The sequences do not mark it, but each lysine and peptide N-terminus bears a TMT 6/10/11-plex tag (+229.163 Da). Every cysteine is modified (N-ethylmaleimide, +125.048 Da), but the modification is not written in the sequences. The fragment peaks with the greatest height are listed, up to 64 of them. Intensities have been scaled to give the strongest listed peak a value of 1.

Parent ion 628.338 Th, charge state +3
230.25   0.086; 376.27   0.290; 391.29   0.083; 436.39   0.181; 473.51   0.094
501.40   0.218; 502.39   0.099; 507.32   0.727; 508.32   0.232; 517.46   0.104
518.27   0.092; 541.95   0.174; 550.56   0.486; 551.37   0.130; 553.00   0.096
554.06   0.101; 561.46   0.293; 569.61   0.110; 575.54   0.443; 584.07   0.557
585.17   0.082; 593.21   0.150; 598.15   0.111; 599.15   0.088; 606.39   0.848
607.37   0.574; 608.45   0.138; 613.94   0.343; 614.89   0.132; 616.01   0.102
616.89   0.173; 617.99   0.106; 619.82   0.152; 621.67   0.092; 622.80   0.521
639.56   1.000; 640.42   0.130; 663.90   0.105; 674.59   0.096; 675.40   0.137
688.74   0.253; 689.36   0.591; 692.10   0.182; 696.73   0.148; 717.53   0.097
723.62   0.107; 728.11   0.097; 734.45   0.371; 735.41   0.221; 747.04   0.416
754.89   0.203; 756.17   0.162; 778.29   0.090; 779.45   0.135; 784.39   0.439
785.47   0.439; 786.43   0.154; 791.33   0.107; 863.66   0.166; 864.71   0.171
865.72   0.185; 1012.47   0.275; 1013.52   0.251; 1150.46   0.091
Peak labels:
m/z 376.27: y1 +K
m/z 507.32: y2 +M
m/z 606.39: y3 +V
m/z 734.45: y4 +Q
m/z 436.39: y5^2+ +H
m/z 550.56: y6^2+ +C
m/z 692.10: y9^2+ +PGE
m/z 501.40: b3 +SLA
m/z 1012.47: b7
m/z 575.54: b8^2+ +H
m/z 639.56: b9^2+ +Q
m/z 784.39: b6 or y11^2+
m/z 502.39: b3 isotope
m/z 508.32: y2 isotope
m/z 735.41: y4 isotope
Best candidate: SLAPGECHQVMK
Reliability: secure, 99%
Modified residues: only the fixed ones; Molecular formula: C76[13C]8H137N19[15N]2O23S2; Bond coverage: 7 of 11; Organism: Mus musculus; Observed mass: 1881.992 Da

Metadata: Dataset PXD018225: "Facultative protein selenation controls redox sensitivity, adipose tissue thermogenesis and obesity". Origin (species): Mus musculus. The protease here was trypsin. Peptides were fragmented with CID and the spectra were recorded on LTQ Orbitrap Velos. Low-resolution MS/MS; allow 0.5 m/z on fragment masses.